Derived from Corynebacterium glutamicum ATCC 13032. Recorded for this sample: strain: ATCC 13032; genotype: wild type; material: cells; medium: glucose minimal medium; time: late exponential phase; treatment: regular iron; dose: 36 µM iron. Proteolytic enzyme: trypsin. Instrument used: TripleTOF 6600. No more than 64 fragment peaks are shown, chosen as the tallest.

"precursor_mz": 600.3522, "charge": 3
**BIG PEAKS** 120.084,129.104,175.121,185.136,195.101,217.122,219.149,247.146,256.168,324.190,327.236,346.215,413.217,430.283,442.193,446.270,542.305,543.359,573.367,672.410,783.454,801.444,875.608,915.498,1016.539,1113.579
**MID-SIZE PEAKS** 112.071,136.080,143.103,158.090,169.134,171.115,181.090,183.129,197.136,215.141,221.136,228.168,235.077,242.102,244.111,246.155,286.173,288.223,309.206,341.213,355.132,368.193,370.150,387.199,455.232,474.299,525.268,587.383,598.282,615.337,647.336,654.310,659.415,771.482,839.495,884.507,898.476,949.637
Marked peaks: y1 (175.121), y2 (246.155), y4 (430.283), y5 (543.359), y6 (672.410), y7 (801.444), y8 (915.498), y9 (1016.539), y10 (1113.579), b2 (228.168), b3 (327.236), b4 (474.299), b5 (573.367), y1-NH3 (158.090), y8-NH3 (898.476), internal PTNE (442.193), F immonium (120.084)
ID: VKVFVIPTNEELAIAR
ID confidence: confident
Other contenders: -
Mods: none
Monoisotopic mass: 1798.0353 Da
Mass error: -0.3 ppm
Source protein: Acetate kinase (ackA, P77845)
Residues: 376-391
Order taken from the database: V1-K2, A13-I14